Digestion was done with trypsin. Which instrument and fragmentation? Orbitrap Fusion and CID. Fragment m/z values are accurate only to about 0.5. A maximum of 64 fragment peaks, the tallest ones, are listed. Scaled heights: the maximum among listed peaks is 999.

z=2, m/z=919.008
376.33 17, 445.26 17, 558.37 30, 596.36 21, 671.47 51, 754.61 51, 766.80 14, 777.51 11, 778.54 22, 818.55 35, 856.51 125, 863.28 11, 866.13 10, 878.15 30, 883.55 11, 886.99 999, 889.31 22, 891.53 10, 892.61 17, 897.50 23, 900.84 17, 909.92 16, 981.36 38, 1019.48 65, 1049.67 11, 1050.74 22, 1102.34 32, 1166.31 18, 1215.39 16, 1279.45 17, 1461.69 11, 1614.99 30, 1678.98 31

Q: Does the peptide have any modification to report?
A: Yes, this peptide has a TMT 6/10/11-plex tag on the N-terminus, oxidation on M5 and a TMT 6/10/11-plex tag on K11.

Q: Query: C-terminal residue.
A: Lysine (K)

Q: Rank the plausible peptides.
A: (tmt)-SQLLM(ox)YPYGYK(tmt)
Match confidence: 90%

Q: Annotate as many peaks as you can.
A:
mz,ion
376.33,y1+
445.26,b2+
558.37,b3+
596.36,y3+
671.47,b4+
818.55,b5+
856.51,y5+
981.36,b6+
1019.48,y6+
1050.74,a7+
1461.69,b10+

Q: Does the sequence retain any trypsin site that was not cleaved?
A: Count: 0.

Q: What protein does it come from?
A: Carboxypeptidase A1 (CPA1, P15085), residues 309 to 319.

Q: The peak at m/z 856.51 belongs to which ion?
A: What appears at m/z 856.51 is y5+, namely the last 5 residues (PYGYK), charge 1+.

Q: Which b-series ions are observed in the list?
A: b2, b3, b4, b5, b6 and b10.